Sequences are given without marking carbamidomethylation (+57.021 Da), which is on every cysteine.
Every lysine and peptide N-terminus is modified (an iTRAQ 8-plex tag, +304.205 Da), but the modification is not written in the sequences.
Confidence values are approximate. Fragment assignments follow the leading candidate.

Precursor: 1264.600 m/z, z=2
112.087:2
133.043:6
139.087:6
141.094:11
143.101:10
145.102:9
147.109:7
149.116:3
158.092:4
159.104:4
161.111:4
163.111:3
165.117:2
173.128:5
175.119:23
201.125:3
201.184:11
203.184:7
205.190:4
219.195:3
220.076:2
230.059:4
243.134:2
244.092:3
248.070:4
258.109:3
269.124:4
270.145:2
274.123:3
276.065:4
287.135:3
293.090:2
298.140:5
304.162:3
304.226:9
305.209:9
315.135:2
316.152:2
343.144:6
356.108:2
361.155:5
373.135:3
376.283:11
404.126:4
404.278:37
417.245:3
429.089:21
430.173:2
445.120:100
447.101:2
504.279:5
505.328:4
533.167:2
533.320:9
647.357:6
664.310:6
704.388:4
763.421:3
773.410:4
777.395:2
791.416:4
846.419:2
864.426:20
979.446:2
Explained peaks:
R-NH3 immonium: 112.087
C(cam) immonium: 133.043
y1-NH3: 158.092
y1: 175.119
y2-NH3: 287.135
IDS-H2O internal: 298.140
y2: 304.162
whole tag: 305.209
IDS internal: 316.152
SLC-H2O internal: 343.144
SLC internal: 361.155
DQE internal: 373.135
a1: 376.283
CDQ internal: 404.126
b1: 404.278
y3: 417.245
y4: 504.279
a2: 505.328
CDQE internal: 533.167
b2: 533.320
b3: 647.357
y5: 664.310
b4: 704.388
a5: 763.421
b5-H2O: 773.410
y6: 777.395
b5: 791.416
y7-H2O: 846.419
y7: 864.426
y8: 979.446
Proposed sequence: VENGSLCDQEIDSICSIER
Match confidence: very strong
Intensity explained: 43%
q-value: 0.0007
Source protein: Phosphatidylinositol 3,4,5-trisphosphate 3-phosphatase and dual-specificity protein phosphatase PTEN (Pten, O54857)
Location: 290-308
Measured neutral mass: 2527.185 Da
Residues the ladder does not order: L6-I11

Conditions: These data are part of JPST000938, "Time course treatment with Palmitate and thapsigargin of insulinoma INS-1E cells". Biological source: Rattus rattus. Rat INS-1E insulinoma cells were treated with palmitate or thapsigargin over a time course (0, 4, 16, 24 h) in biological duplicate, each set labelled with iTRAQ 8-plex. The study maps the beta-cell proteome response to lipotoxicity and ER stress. Recorded for this sample: material: INS-1E insulinoma cells; strain: INS-1E. The protease here was trypsin. For these measurements the instrument was LTQ Orbitrap Velos and fragmentation was done by HCD.